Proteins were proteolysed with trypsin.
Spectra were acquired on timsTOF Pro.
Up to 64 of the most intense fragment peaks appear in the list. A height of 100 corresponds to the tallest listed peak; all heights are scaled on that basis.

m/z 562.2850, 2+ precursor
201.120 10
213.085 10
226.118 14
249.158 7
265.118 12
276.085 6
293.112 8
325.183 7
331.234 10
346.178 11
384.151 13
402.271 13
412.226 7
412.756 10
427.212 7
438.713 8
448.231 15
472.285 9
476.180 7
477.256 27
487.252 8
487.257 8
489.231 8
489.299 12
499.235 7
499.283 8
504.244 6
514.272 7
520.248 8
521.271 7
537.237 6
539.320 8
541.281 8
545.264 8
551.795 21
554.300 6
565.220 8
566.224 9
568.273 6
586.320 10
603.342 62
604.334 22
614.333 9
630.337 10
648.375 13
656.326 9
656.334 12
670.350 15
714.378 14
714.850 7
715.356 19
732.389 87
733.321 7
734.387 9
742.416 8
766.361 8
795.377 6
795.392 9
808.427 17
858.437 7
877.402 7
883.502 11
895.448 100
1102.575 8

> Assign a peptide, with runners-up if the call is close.
DLYENSALAK
Conf.: 0.99

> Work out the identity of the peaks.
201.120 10 a(2)
213.085 10 unassigned
226.118 14 unassigned
249.158 7 unassigned
265.118 12 internal-YE-CO
276.085 6 unassigned
293.112 8 internal-YE
325.183 7 unassigned
331.234 10 y(3)
346.178 11 unassigned
384.151 13 unassigned
402.271 13 y(4)
412.226 7 unassigned
412.756 10 unassigned
427.212 7 unassigned
438.713 8 unassigned
448.231 15 y(8)++
472.285 9 y(5)-NH3
476.180 7 unassigned
477.256 27 unassigned
487.252 8 unassigned
487.257 8 unassigned
489.231 8 unassigned
489.299 12 y(5)
499.235 7 unassigned
499.283 8 unassigned
504.244 6 unassigned
514.272 7 unassigned
520.248 8 unassigned
521.271 7 unassigned
537.237 6 unassigned
539.320 8 unassigned
541.281 8 unassigned
545.264 8 unassigned
551.795 21 unassigned
554.300 6 unassigned
565.220 8 unassigned
566.224 9 unassigned
568.273 6 unassigned
586.320 10 y(6)-NH3
603.342 62 y(6)
604.334 22 unassigned
614.333 9 unassigned
630.337 10 unassigned
648.375 13 unassigned
656.326 9 unassigned
656.334 12 unassigned
670.350 15 unassigned
714.378 14 y(7)-H2O
714.850 7 unassigned
715.356 19 y(7)-NH3
732.389 87 y(7)
733.321 7 unassigned
734.387 9 unassigned
742.416 8 unassigned
766.361 8 unassigned
795.377 6 unassigned
795.392 9 unassigned
808.427 17 unassigned
858.437 7 unassigned
877.402 7 unassigned
883.502 11 unassigned
895.448 100 y(8)
1102.575 8 unassigned

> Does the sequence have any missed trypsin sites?
No missed sites.

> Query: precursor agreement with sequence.
The calculated m/z comes out at 562.2851, for an error of -0.2 ppm.

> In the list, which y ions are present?
y3, y4, y5, y6, y7 and y8.